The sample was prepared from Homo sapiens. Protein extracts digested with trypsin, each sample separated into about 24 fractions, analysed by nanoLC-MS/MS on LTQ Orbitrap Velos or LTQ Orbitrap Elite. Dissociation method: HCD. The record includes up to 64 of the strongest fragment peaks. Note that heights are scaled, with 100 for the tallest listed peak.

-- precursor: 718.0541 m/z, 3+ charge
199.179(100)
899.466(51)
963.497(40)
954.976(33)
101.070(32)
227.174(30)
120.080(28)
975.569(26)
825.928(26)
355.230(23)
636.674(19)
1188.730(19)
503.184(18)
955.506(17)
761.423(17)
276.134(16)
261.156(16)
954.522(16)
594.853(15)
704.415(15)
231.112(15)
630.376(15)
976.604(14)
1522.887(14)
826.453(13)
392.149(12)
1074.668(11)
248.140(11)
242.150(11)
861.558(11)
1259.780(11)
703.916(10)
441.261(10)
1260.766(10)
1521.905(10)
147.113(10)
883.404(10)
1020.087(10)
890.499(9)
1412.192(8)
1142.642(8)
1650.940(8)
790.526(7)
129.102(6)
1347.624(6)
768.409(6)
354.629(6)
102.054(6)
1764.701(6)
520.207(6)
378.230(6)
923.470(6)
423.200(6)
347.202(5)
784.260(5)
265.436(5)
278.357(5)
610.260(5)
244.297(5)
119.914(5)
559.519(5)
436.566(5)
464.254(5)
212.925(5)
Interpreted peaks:
147.113	y1 +K
261.156	y2 +N
975.569	y8
594.853	y10^2 +NV
630.376	y11^2 +A
761.423	y13^2 +DF
825.928	y14^2 +E
899.466	y15^2 +F
963.497	y16^2 +Q
227.174	b2 +LI
355.230	b3 +Q
129.102	y1-H2O
954.976	y16-NH3^2
199.179	a2
242.150	internal-IQ
248.140	internal-QF-CO
276.134	internal-QF
520.207	internal-QFED
101.070	imm. Q
102.054	imm. E
120.080	imm. F
Putative IDs:
1. LIQFEDFANVNAFRLLNK | 0.99
Mods: none
Error: -3.3 ppm
From protein: NADP-dependent malic enzyme (ME1, P48163)
Organism: Homo sapiens
Observed mass: 2151.140 Da
Order not shown by the fragments: D6-F7, N9-V10, N11-L16